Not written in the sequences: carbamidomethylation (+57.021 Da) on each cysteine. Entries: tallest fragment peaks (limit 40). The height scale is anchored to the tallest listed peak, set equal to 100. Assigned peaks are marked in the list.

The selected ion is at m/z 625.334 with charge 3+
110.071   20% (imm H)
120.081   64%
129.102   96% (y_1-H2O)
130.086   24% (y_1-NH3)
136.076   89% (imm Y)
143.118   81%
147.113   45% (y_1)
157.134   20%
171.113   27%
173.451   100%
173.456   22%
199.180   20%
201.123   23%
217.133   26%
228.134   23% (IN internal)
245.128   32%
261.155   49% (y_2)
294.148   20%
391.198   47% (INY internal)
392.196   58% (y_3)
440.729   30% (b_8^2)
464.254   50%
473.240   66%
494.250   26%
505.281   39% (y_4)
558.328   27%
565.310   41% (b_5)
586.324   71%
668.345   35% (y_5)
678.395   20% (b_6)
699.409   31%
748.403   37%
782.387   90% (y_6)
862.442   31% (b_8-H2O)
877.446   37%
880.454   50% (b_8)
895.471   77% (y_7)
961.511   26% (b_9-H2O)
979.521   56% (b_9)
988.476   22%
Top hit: KHDALIDSVINYIMNK
Assignment confidence: secure
Modifications: none; Chemical formula: C83H136N22O25S; Intensity explained: 54%; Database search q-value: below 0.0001; Source protein: Transcriptional regulator (SMUL_2273, A0AA86APZ2); Order not fixed by the main ion series: K1-L5, D7-S8

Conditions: The study's record names Sulfurospirillum multivorans and Sulfurospirillum cavolei NBRC 109482. Sample conditions: material: cells; extract: crude extract, short SDS gel cleanup. Peptides were produced with trypsin as the protease. Mass spectrometer Orbitrap Fusion, fragmentation HCD.